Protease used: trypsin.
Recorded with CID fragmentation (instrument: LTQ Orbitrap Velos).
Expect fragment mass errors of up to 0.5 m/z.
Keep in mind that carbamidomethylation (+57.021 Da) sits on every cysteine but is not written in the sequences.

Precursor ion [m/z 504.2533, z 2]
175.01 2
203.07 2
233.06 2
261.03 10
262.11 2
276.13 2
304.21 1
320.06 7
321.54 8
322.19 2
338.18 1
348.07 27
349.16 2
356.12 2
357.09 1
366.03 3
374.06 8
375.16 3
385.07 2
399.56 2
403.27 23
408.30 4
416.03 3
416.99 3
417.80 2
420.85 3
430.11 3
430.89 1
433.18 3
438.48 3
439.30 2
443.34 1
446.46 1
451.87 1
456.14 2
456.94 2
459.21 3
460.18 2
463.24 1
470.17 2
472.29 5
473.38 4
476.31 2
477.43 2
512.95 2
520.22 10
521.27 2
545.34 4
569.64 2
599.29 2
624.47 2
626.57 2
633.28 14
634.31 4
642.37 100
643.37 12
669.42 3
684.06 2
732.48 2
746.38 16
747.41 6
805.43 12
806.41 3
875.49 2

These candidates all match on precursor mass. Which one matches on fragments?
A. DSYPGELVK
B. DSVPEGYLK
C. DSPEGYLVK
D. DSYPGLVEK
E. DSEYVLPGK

D, namely DSYPGLVEK. Ion types: b and y; matched: 10 for A, 5 for B, 5 for C, 14 for D and 5 for E.

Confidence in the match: 90%
Annotation: 203.07 -> b2, 321.54 -> y6^2, 348.07 -> b3-H2O, 366.03 -> b3, 375.16 -> y3, 403.27 -> y7^2, 520.22 -> b5, 521.27 -> b5+i, 545.34 -> y5, 633.28 -> b6, 634.31 -> b6+i, 642.37 -> y6, 643.37 -> y6+i, 805.43 -> y7, 806.41 -> y7+i